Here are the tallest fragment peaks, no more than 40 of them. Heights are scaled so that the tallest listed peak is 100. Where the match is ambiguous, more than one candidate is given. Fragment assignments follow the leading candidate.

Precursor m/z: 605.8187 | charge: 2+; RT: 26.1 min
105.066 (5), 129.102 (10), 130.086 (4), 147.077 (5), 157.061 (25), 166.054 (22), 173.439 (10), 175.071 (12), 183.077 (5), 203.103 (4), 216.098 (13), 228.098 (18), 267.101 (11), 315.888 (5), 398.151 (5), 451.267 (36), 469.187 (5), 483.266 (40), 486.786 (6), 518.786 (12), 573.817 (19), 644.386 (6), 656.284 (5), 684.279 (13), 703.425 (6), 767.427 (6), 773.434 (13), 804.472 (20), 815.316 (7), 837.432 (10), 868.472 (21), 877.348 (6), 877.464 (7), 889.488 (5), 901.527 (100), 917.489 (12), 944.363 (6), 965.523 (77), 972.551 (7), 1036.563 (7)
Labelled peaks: 767.427 = y_6 | 868.472 = y_7 +T | 965.523 = y_8 +P | 483.266 = y_8(2+) | 1036.563 = y_9 +A | 518.786 = y_9(2+) | 175.071 = b_2 +SS | 917.489 = b_9 | 129.102 = y_1-H2O | 130.086 = y_1-NH3 | 703.425 = y_6-CH4SO | 804.472 = y_7-CH4SO | 901.527 = y_8-CH4SO | 451.267 = y_8-CH4SO(2+) | 486.786 = y_9-CH4SO(2+) | 157.061 = b_2-H2O | 228.098 = b_3-H2O | 147.077 = a_2 | 889.488 = a_9 | 573.817 = precursor-CH4SO(2+)
Sequence: SSAPTARVFM(ox)K
Certainty: 99%
Modifications: oxidation on M10
Molecular formula: C52H87N15O16S
Precursor mass error: +4.3 ppm
Explained intensity: 73%
Cleavages seen: 5 of 10
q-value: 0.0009
Neutral mass: 1209.623 Da
Order not shown by the fragments: A6-F9, M10-K11

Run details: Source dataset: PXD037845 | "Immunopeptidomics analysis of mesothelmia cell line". Sampled organism(s): Homo sapiens. Keep in mind that nobody digested this sample with a protease before measuring it. Source instrument: Orbitrap Fusion.